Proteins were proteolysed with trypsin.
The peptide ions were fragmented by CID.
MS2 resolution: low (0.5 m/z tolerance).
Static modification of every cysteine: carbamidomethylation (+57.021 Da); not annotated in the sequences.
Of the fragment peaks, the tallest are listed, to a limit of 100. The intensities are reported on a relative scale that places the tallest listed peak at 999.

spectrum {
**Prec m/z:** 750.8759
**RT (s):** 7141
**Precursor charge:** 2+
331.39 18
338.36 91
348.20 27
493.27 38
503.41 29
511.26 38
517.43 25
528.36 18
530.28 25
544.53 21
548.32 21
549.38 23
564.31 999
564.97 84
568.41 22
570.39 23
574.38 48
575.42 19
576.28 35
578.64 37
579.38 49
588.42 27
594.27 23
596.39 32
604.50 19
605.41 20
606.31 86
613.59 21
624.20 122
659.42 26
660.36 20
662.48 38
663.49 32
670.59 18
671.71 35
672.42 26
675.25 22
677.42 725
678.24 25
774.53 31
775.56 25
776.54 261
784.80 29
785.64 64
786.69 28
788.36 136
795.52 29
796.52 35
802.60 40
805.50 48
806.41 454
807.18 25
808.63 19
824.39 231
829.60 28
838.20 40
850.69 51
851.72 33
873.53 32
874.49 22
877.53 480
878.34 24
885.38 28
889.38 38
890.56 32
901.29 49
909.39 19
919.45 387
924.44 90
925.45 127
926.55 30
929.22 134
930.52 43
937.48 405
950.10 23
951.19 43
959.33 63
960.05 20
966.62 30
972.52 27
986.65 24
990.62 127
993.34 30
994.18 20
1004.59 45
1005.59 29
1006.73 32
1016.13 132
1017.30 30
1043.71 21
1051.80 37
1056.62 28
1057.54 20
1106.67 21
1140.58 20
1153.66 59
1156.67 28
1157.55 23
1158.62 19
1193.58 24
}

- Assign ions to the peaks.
  338.36 [y2], 564.31 [y4], 677.42 [y5], 776.54 [y6], 877.53 [y7], 990.62 [y8], 1153.66 [y9], 348.20 [b3], 511.26 [b4], 624.20 [b5], 824.39 [b7], 937.48 [b8], 659.42 [y5-H2O], 493.27 [b4-H2O], 606.31 [b5-H2O], 806.41 [b7-H2O], 919.45 [b8-H2O], 596.39 [a5], 678.24 [y5 M+1], 878.34 [y7 M+1]

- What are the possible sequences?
  SMEYLTVIPEYR - high